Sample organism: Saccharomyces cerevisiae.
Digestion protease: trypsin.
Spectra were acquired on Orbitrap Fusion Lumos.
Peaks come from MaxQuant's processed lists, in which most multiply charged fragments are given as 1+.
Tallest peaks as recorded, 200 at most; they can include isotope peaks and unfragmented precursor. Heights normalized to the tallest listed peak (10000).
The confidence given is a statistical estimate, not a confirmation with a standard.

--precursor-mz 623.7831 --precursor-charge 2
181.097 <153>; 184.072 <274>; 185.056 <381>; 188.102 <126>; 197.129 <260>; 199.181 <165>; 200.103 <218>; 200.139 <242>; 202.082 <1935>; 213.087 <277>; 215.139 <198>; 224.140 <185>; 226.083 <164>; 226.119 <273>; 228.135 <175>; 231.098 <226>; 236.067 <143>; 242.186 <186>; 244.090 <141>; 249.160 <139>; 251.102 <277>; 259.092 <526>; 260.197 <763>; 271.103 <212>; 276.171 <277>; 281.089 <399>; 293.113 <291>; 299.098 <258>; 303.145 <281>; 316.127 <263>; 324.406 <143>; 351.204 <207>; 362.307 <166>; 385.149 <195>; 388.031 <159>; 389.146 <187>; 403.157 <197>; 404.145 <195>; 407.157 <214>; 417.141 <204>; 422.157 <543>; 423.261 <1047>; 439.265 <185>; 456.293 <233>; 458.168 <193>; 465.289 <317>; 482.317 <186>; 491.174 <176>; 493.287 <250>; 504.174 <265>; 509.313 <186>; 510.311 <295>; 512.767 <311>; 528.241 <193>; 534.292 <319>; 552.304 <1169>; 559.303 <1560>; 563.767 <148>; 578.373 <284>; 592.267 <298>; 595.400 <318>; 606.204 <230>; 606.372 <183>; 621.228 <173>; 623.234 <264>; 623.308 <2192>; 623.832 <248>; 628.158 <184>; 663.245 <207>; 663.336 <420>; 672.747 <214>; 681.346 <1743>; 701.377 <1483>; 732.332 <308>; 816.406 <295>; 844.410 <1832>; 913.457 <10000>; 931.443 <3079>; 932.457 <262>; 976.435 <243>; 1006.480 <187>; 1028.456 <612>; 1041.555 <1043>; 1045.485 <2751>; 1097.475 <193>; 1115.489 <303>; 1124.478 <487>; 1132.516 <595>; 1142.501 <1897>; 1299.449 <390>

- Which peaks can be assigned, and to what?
  260.197 y2 +LK; 423.261 y3 +Y; 552.304 y4 +E; 681.346 y5 +E; 844.410 y6 +Y; 931.443 y7 +S; 1045.485 y8 +N; 1132.516 y9 +S; 202.082 b2 +NS; 316.127 b3 +N; 403.157 b4 +S; 242.186 y2-H2O; 534.292 y4-H2O; 663.336 y5-H2O; 1028.456 y8-NH3; 1115.489 y9-NH3; 184.072 b2-H2O; 185.056 b2-NH3; 299.098 b3-NH3; 385.149 b4-H2O; 404.145 internal YEE-H2O; 422.157 internal YEE

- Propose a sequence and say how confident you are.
  NSNSYEEYLK, very high, 99%

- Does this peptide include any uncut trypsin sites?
  It has none.

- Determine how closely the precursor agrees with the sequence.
  theoretical_mz=623.7829; error=+0.2 ppm.

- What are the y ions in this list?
  y2, y3, y4, y5, y6, y7, y8 and y9.

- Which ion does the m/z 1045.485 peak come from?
  The peak at m/z 1045.485 is y8: the last 8 residues (NSYEEYLK), charge 1+.